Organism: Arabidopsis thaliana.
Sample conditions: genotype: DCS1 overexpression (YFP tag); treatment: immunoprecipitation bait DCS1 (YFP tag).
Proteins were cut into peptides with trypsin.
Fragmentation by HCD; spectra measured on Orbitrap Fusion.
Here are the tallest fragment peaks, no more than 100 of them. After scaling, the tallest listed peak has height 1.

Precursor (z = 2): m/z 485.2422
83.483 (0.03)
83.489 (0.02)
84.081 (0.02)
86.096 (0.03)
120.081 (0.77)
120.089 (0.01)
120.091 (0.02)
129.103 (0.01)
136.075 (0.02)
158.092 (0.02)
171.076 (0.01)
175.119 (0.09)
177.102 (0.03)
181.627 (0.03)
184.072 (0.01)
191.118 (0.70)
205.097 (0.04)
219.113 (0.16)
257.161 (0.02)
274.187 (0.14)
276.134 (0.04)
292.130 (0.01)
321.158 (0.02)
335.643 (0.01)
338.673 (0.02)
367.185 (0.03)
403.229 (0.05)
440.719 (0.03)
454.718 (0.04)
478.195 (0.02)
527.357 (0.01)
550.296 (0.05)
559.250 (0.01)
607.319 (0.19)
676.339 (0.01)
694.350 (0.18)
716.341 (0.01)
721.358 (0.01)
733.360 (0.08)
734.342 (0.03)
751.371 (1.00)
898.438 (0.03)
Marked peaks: 120.081 [immonium F], 158.092 [y1-NH3], 175.119 [y1], 177.102 [internal FG-CO], 191.118 [a2], 205.097 [internal FG], 219.113 [b2], 257.161 [y2-NH3], 274.187 [y2], 276.134 [b3], 292.130 [internal FGS], 338.673 [y6-H2O++], 367.185 [y7-H2O++], 403.229 [y3], 440.719 [y8-H2O++], 550.296 [y4], 607.319 [y5], 676.339 [y6-H2O], 694.350 [y6], 733.360 [y7-H2O], 734.342 [y7-NH3], 751.371 [y7], 898.438 [y8]
Candidates, best first:
#1 AFGSGFEVR (0.99)
Mods: none
Formula: C44H64N12O13
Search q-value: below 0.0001
Precursor neutral mass: 968.470 Da
Order not shown by the fragments: none